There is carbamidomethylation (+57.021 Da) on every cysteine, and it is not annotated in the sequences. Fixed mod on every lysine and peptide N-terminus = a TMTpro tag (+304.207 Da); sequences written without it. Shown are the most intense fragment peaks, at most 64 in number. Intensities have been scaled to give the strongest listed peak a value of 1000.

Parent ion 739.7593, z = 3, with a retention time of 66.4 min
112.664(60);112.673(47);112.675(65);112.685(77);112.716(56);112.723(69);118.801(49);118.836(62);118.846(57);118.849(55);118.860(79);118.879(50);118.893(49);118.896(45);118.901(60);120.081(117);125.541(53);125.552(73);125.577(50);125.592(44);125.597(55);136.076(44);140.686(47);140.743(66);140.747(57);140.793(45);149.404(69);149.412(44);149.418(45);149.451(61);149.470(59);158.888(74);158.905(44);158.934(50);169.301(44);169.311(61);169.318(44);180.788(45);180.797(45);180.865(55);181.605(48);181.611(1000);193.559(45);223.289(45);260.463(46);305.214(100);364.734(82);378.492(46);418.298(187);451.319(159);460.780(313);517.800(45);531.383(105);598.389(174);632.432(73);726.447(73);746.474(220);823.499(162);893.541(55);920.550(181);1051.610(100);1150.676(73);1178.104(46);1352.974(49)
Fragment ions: 451.319 [y1], 598.389 [y2], 726.447 [y3], 823.499 [y4], 920.550 [y5], 460.780 [y5(2+)], 418.298 [b1], 531.383 [b2], 632.432 [b3], 746.474 [b4], 893.541 [b5], 1051.610 [b7], 1150.676 [b8], 120.081 [F immonium], 305.214 [cleaved tag]
Top candidate: ILTNFTGVM(+15.99)PPQFK
How sure: 99%
PTMs: oxidation on M9
Calculated mass: 2216.2524 Da
Explained intensity: 37%
Cleavages seen: 12 of 13
From protein: CCR4-NOT transcription complex subunit 1 (CNOT1, A5YKK6)
Species: Homo sapiens
Order not shown by the fragments: T6-G7

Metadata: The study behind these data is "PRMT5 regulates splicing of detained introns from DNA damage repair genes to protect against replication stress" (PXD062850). The biological material was derived from Homo sapiens. Recorded for this sample: material: Merkel cell carcinoma cells. The enzyme used for digestion was trypsin. Acquisition: HCD on Orbitrap Eclipse.